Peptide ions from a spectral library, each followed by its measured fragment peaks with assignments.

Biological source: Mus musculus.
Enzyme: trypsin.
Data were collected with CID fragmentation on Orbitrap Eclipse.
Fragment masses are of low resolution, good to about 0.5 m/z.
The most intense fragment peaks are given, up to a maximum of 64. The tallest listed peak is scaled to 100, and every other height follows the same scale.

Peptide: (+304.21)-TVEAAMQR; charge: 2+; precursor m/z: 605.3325
peak 175.06 3 y1
peak 230.20 3
peak 269.27 2
peak 286.15 5 y2-NH3
peak 305.43 3
peak 353.42 3
peak 388.74 5
peak 406.24 11 b1
peak 417.35 3
peak 434.17 3 y3
peak 472.90 3
peak 473.63 3
peak 474.63 4
peak 487.10 2
peak 505.27 11 y4 or b2
peak 543.59 2
peak 552.54 6
peak 566.82 3
peak 570.03 43
peak 573.25 4
peak 574.88 3
peak 576.41 38 y5
peak 578.95 8
peak 583.05 9
peak 584.18 20
peak 588.21 4
peak 596.25 27 prec-H2O++
peak 596.98 13
peak 633.32 3
peak 634.37 32 b3
peak 635.10 2
peak 699.74 3
peak 705.37 20 y6 or b4
peak 736.43 2
peak 737.15 3
peak 753.57 6
peak 776.35 34 b5
peak 804.44 17 y7
peak 812.78 2
peak 828.04 3
peak 879.60 2 a6
peak 905.47 10
peak 907.45 18 b6
peak 977.53 10
peak 980.47 12
peak 1007.65 4
peak 1032.53 2
peak 1033.32 2
peak 1035.42 17 b7
peak 1048.09 4
peak 1048.53 36
peak 1049.55 100
peak 1050.57 30
peak 1051.54 27
peak 1052.60 38
peak 1053.60 39
peak 1054.54 52
peak 1055.50 15
peak 1056.82 3
peak 1077.23 2
peak 1078.61 7
peak 1079.22 3
peak 1081.47 3
peak 1082.49 2
Match confidence: 99%

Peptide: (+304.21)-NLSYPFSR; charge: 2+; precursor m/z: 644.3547
peak 419.27 13 b1
peak 434.15 4
peak 451.35 9
peak 452.15 5
peak 463.28 4
peak 489.33 18 y4-NH3
peak 490.45 8
peak 506.39 16 y4
peak 528.17 7
peak 532.37 9 b2
peak 533.24 6
peak 549.41 4
peak 550.49 4
peak 579.36 6
peak 584.64 27
peak 588.02 5
peak 591.69 15
peak 601.43 5 b3-H2O
peak 609.20 22
peak 612.53 15
peak 618.20 20
peak 619.62 19
peak 621.67 4
peak 622.33 7
peak 623.14 14
peak 628.15 5
peak 634.01 4
peak 635.45 32 prec-H2O++
peak 636.10 20
peak 669.37 5 y5
peak 712.23 4
peak 741.01 8
peak 754.36 9
peak 755.58 5
peak 756.43 15 y6
peak 757.56 4 y6 M+1
peak 764.36 11
peak 782.46 36 b4
peak 783.70 4
peak 837.28 7
peak 854.48 4
peak 868.50 4
peak 869.53 14 y7
peak 885.59 6
peak 887.00 5
peak 888.25 14
peak 983.58 6
peak 1026.49 10 b6
peak 1055.58 7
peak 1058.57 13
peak 1095.63 4 b7-H2O
peak 1109.63 5
peak 1110.49 4
peak 1113.50 8 b7
peak 1114.29 4
peak 1126.60 44
peak 1127.55 100
peak 1128.55 42
peak 1129.59 26
peak 1130.56 50
peak 1131.54 62
peak 1132.55 77
peak 1133.57 18
peak 1155.47 4
Match confidence: 99%

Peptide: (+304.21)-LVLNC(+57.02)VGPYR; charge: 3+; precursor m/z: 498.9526
peak 228.29 2
peak 296.27 5 y5++
peak 315.78 5
peak 366.97 7
peak 372.31 2
peak 372.93 38 b4++
peak 374.21 2
peak 376.30 7 y6++
peak 381.75 61
peak 383.01 2
peak 407.37 26
peak 415.60 4
peak 418.46 3 b1
peak 429.27 1
peak 433.29 14 y7++
peak 434.44 8
peak 435.49 15 y3
peak 448.27 31
peak 449.31 3
peak 451.39 18
peak 452.89 61 b5++
peak 456.92 67
peak 459.02 2
peak 463.08 6
peak 465.88 2
peak 466.56 1
peak 477.96 10
peak 479.95 8
peak 481.34 2
peak 483.38 2
peak 487.18 6
peak 488.39 3
peak 489.99 7 y8++
peak 492.38 100 y4
peak 493.81 2
peak 513.76 13
peak 517.50 14 b2
peak 522.51 9
peak 530.99 13 b7++
peak 564.49 3
peak 591.54 31 y5
peak 619.51 8
peak 620.53 2
peak 630.57 14 b3
peak 665.70 1
peak 675.45 2
peak 676.34 1
peak 732.53 31
peak 733.67 14
peak 744.52 13 b4
peak 745.69 4 b4 M+1
peak 751.42 7 y6
peak 752.62 1
peak 762.56 4
peak 763.52 2
peak 813.59 13
peak 814.71 2
peak 865.48 3 y7
peak 904.60 7 b5
Match confidence: 99%

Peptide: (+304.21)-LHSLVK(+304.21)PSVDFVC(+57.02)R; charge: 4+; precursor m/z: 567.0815
peak 278.21 9 b2++
peak 305.17 3
peak 307.81 2
peak 312.75 9
peak 321.78 11 b3++
peak 355.24 4
peak 364.40 6
peak 369.22 10
peak 378.19 10 b4++
peak 378.88 2
peak 388.31 6
peak 390.33 2
peak 413.78 3
peak 414.48 5
peak 416.36 2 y3-H2O
peak 417.26 2
peak 418.57 15 b1
peak 423.84 44
peak 427.85 8
peak 428.43 5
peak 429.79 100
peak 430.59 3
peak 431.08 2
peak 451.37 3
peak 461.39 3
peak 471.37 3
peak 476.27 5
peak 485.00 3
peak 490.26 18 y8++
peak 490.96 17
peak 518.19 7
peak 524.37 3
peak 532.74 4
peak 555.39 5 b2
peak 556.48 7
peak 558.23 3
peak 560.42 3
peak 581.23 4
peak 612.87 10
peak 635.14 7
peak 644.10 36 b6++
peak 645.31 3
peak 696.41 9 y5
peak 697.50 4 y5 M+1
peak 698.33 4
peak 702.67 2
peak 703.25 2
peak 704.17 6
peak 706.62 37 y9++
peak 716.43 3
peak 717.53 5
peak 718.52 3
peak 732.61 2
peak 755.91 12 y10++ or b4
peak 756.53 14
peak 772.56 2
peak 795.38 3 y6
peak 812.33 2
peak 813.14 7
peak 855.91 5
peak 856.48 5
peak 882.42 3 y7
peak 979.54 39 y8
peak 980.66 25 y8 M+1
Match confidence: 99%